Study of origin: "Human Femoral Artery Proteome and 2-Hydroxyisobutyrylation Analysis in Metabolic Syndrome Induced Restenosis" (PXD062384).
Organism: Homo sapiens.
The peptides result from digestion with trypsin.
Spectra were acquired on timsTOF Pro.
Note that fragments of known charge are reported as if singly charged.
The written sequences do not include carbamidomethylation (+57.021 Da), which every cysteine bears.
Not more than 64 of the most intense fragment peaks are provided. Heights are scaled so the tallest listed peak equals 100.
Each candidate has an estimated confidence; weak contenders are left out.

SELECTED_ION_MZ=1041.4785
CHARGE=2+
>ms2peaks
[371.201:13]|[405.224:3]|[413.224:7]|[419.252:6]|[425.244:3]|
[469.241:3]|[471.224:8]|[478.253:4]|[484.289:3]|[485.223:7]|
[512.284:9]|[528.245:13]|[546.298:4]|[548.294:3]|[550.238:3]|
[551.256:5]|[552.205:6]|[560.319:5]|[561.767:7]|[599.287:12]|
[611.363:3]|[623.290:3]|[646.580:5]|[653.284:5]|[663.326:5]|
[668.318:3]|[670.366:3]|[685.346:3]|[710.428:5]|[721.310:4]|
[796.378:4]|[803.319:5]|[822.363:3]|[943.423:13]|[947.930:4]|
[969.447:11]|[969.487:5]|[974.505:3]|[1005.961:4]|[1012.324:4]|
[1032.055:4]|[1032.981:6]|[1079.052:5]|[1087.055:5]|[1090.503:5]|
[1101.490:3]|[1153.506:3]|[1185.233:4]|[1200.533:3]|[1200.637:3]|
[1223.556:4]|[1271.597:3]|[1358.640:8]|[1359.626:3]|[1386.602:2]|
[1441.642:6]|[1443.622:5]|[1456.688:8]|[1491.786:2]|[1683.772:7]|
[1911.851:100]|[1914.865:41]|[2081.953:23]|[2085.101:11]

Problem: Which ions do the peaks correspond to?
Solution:
* 419.252 = y3 +MIR
* 548.294 = y4 +E
* 685.346 = y5 +H
* 943.423 = y7 +EE
* 1090.503 = y8 +F
* 1441.642 = y11 +GYM
* 721.310 = y11++
* 1683.772 = y13 +IE
* 1911.851 = y15 +PM
* 1005.961 = y16++ +V
* 512.284 = b5
* 668.318 = y5-NH3
* 796.378 = y6-H2O
* 947.930 = y15-NH3++
* 1032.981 = prec-NH3++
* 2081.953 = prec

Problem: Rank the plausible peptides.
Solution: AVPMIEGYMFEEHEMIR
Match probability: 99%

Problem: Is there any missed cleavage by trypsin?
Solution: No missed sites.